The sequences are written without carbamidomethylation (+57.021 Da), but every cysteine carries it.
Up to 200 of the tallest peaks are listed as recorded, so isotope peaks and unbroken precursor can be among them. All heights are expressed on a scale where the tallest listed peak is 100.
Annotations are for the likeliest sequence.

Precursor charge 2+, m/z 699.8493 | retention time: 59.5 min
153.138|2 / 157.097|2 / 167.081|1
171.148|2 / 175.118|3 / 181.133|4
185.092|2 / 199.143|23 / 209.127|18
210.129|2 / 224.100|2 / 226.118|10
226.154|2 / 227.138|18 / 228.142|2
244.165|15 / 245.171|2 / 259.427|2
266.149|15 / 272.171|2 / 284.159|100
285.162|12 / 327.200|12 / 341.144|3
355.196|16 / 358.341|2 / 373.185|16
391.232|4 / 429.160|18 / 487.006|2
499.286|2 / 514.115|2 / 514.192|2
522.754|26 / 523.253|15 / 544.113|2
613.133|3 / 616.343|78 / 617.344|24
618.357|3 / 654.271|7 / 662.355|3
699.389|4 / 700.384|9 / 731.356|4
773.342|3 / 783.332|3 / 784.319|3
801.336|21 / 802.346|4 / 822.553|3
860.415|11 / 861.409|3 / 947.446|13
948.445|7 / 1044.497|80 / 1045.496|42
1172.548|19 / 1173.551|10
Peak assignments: 244.165 -> y(2) +PK; 391.232 -> y(3) +F; 616.343 -> y(5) +PQ; 860.415 -> y(7) +ED; 947.446 -> y(8) +S; 1044.497 -> y(9) +P; 522.754 -> y(9)²⁺; 1172.548 -> y(11) +GA; 227.138 -> b(2) +(ac)-LA; 284.159 -> b(3) +G; 355.196 -> b(4) +A; 226.154 -> y(2)-H2O; 209.127 -> b(2)-H2O; 266.149 -> b(3)-H2O; 199.143 -> a(2); 327.200 -> a(4); 157.097 -> internal-PS-CO; 167.081 -> internal-PS-H2O; 185.092 -> internal-PS; 226.118 -> internal-PQ; 341.144 -> internal-DPQ; 373.185 -> internal-PQF; 429.160 -> internal-PSED; 654.271 -> internal-PSEDPQ; 210.129 -> b(2)-H2O iso1; 228.142 -> b(2) iso1; 245.171 -> y(2) iso1; 285.162 -> b(3) iso1; 523.253 -> y(9)²⁺ iso1; 617.344 -> y(5) iso1; 948.445 -> y(8) iso1; 1045.496 -> y(9) iso1; 1173.551 -> y(11) iso1
Top candidate: (ac)-LAGAPSEDPQFPK
Confidence: firm
Monoisotopic mass: 1397.6827 Da
Precursor error: +1.0 ppm
Explained intensity: 87%
Cleavages seen: 8 of 12
From protein: Sulfhydryl oxidase 1 (QSOX1, O00391)
Residues: 488-500

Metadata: This one is from Homo sapiens. Conditions of this sample: material: monocyte culture supernatant (secretome); method: SDS-PAGE in-gel digest, nanoLC-MS/MS Q Exactive HCD, label-free. Enzymatic digestion was performed using trypsin. MS2 fragmentation method: HCD.